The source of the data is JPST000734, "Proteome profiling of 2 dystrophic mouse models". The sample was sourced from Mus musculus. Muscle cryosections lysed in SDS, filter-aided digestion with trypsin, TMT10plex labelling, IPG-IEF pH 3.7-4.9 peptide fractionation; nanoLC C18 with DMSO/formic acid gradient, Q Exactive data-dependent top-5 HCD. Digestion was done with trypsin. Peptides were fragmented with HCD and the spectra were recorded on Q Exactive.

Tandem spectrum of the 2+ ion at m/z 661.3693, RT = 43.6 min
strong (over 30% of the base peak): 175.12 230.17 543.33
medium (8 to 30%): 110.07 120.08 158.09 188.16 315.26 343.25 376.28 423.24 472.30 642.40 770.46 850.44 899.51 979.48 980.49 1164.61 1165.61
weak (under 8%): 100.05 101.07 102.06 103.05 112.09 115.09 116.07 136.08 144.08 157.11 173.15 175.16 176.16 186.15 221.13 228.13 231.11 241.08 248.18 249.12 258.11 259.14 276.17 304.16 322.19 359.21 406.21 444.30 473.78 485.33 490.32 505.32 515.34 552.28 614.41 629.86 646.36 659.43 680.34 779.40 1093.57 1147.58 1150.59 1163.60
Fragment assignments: imm. Q at 101.07 | imm. E at 102.06 | imm. R-NH3 at 112.09 | imm. F at 120.08 | y1-H2O at 157.11 | y1-NH3 at 158.09 | y1 at 175.12 | int. FT-CO at 221.13 | int. VQ at 228.13 | tag ion at 230.17 | int. FT-H2O at 231.11 | int. FT at 249.12 | int. QE at 258.11 | y2-NH3 at 259.14 | y2 at 276.17 | a1 at 315.26 | b1 at 343.25 | y3-NH3 at 406.21 | y3 at 423.24 | a2 at 444.30 | b2 at 472.30 | a3 at 515.34 | b3 at 543.33 | y4 at 552.28 | a4 at 614.41 | b4 at 642.40 | y5 at 680.34 | b5 at 770.46 | y6 at 779.40 | y7 at 850.44 | b6 at 899.51 | y8 at 979.48 | y8 13C at 980.49
What it could be:
1) (+229.16)-IEAVQEFTR | 99%
Monoisotopic mass: 1320.7241 Da
Explained intensity: 71%
Cleavages seen: 8 of 8
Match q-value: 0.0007
Organism: Mus musculus
Order not shown by the fragments: none